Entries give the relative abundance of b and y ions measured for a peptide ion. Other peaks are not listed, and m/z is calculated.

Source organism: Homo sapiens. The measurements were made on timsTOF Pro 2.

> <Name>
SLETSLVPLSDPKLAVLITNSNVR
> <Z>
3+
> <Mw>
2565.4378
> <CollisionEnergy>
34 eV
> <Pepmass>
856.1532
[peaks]
1183.668;401 <y22^2>
1119.147;376 <y21^2>
1086.627;196 <y10>
1068.623;452 <y20^2>
1025.107;418 <y19^2>
989.577;538 <b19^2>
968.565;521 <y18^2>
939.053;512 <b18^2>
919.031;649 <y17^2>
916.521;230 <y8>
803.437;435 <y7>
776.435;598 <b15^2>
730.398;589 <b7>
712.933;999 <y13^2>
690.353;188 <y6>
631.330;410 <b6>
589.305;470 <y5>
518.246;819 <b5>
475.262;461 <y4>
431.214;393 <b4>
330.166;341 <b3>
//

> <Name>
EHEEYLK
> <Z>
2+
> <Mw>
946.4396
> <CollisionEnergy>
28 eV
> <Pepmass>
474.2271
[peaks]
818.404;458 <y6>
801.341;540 <b6>
688.257;376 <b5>
681.345;999 <y5>
552.303;893 <y4>
525.194;899 <b4>
423.260;870 <y3>
396.151;335 <b3>
267.109;599 <b2>
260.197;470 <y2>
//

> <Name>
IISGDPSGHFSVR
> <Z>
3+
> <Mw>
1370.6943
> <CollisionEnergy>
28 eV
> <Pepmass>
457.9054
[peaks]
1145.533;183 <y11>
1058.501;156 <y10>
1001.480;147 <y9>
886.453;578 <y8>
789.400;435 <y7>
702.368;280 <y6>
645.347;170 <y5>
629.812;188 <y12^2>
573.270;999 <y11^2>
529.754;412 <y10^2>
508.288;550 <y4>
501.244;229 <y9^2>
443.730;852 <y8^2>
395.204;339 <y7^2>
361.219;215 <y3>
351.688;376 <y6^2>
323.177;463 <y5^2>
274.187;674 <y2>
//

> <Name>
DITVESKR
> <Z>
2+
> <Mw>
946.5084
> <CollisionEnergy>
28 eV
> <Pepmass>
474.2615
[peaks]
832.489;57 <y7>
719.405;999 <y6>
645.309;100 <b6>
618.357;436 <y5>
558.277;45 <b5>
519.289;281 <y4>
429.234;104 <b4>
390.246;206 <y3>
330.166;116 <b3>
303.214;80 <y2>
229.118;175 <b2>
//

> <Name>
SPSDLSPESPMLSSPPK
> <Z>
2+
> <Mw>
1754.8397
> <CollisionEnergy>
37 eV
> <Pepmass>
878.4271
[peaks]
1328.604;978 <b13>
1256.619;562 <y12>
1169.587;999 <y11>
900.395;479 <b9>
856.460;437 <y8>
628.366;437 <y6>
587.267;500 <b6>
500.235;853 <b5>
387.151;770 <b4>
341.218;770 <y3>
272.124;583 <b3>
//

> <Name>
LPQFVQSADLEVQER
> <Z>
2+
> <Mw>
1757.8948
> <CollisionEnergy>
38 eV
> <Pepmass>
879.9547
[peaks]
1420.707;329 <y12>
1174.570;618 <y10>
1046.511;592 <y9>
986.494;145 <b9>
959.479;539 <y8>
888.442;657 <y7>
871.467;762 <b8>
800.430;526 <b7>
773.415;342 <y6>
713.398;644 <b6>
660.331;486 <y5>
585.340;683 <b5>
531.289;999 <y4>
486.271;408 <b4>
432.220;315 <y3>
//

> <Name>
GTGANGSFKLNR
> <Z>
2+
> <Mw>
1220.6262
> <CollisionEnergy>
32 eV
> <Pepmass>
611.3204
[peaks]
1063.564;206 <y10>
1047.522;348 <b11>
1006.543;142 <y9>
935.506;999 <y8>
933.479;354 <b10>
821.463;496 <y7>
820.395;264 <b9>
764.441;219 <y6>
692.300;187 <b8>
677.409;303 <y5>
545.231;219 <b7>
530.341;438 <y4>
458.199;425 <b6>
402.246;361 <y3>
401.178;239 <b5>
289.162;161 <y2>
287.135;690 <b4>
//

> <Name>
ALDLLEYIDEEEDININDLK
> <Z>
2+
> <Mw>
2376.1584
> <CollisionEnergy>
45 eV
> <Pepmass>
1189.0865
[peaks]
1446.659;378 <y12>
1304.626;283 <b11>
1202.590;607 <y10>
1073.547;419 <y9>
1046.540;756 <b9>
931.513;999 <b8>
829.478;688 <y7>
818.429;783 <b7>
716.394;635 <y6>
655.366;851 <b6>
602.351;635 <y5>
526.324;135 <b5>
489.267;837 <y4>
375.224;864 <y3>
//

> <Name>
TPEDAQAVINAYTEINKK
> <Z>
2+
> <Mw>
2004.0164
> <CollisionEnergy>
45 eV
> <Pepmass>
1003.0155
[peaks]
1080.568;777 <y9>
895.488;380 <y7>
812.378;999 <b8>
713.310;936 <b7>
642.273;745 <b6>
502.335;460 <y4>
//

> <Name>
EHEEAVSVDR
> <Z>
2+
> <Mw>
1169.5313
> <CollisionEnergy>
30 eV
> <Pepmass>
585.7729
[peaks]
996.427;281 <b9>
904.437;453 <y8>
881.400;155 <b8>
775.394;632 <y7>
695.299;192 <b6>
646.352;261 <y6>
596.231;473 <b5>
575.315;999 <y5>
525.194;281 <b4>
476.246;200 <y4>
396.151;298 <b3>
290.146;224 <y2>
267.109;424 <b2>
//

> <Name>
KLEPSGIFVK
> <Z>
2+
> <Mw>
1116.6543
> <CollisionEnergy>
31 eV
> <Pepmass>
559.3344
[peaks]
989.567;124 <y9>
971.556;228 <b9>
876.483;514 <y8>
872.488;380 <b8>
747.440;999 <y7>
725.419;228 <b7>
650.387;209 <y6>
371.229;780 <b3>
242.186;619 <b2>
//

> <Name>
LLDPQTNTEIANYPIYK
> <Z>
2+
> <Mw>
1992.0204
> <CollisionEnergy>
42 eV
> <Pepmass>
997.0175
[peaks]
1473.722;247 <b13>
1325.674;68 <y11>
1211.631;314 <y10>
1196.616;62 <b11>
1125.579;278 <b10>
1110.583;401 <y9>
1012.495;136 <b9>
981.540;407 <y8>
883.452;345 <b8>
868.456;654 <y7>
797.419;160 <y6>
782.404;382 <b7>
683.376;450 <y5>
668.361;271 <b6>
567.314;647 <b5>
520.313;999 <y4>
423.260;364 <y3>
342.202;130 <b3>
310.176;555 <y2>
227.175;493 <b2>
//

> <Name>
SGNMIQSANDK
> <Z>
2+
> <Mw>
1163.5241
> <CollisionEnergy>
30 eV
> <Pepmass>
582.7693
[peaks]
1077.499;129 <y10>
1020.478;146 <y9>
1018.426;224 <b10>
906.435;183 <y8>
903.399;186 <b9>
789.356;163 <b8>
775.394;511 <y7>
718.319;173 <b7>
662.310;999 <y6>
631.287;169 <b6>
534.252;152 <y5>
503.228;393 <b5>
447.220;176 <y4>
390.144;159 <b4>
376.183;207 <y3>
262.140;132 <y2>
259.104;149 <b3>
//

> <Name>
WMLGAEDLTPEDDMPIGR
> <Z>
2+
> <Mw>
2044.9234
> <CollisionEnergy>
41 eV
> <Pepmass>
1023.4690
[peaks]
1487.668;500 <y13>
1358.626;400 <y12>
1243.599;255 <y11>
1130.515;111 <y10>
1029.467;777 <y9>
1017.471;300 <b9>
916.423;932 <b8>
803.372;122 <y7>
803.339;311 <b7>
688.345;777 <y6>
688.312;389 <b6>
573.318;455 <y5>
559.270;633 <b5>
488.233;999 <b4>
442.277;888 <y4>
318.127;533 <b2>
//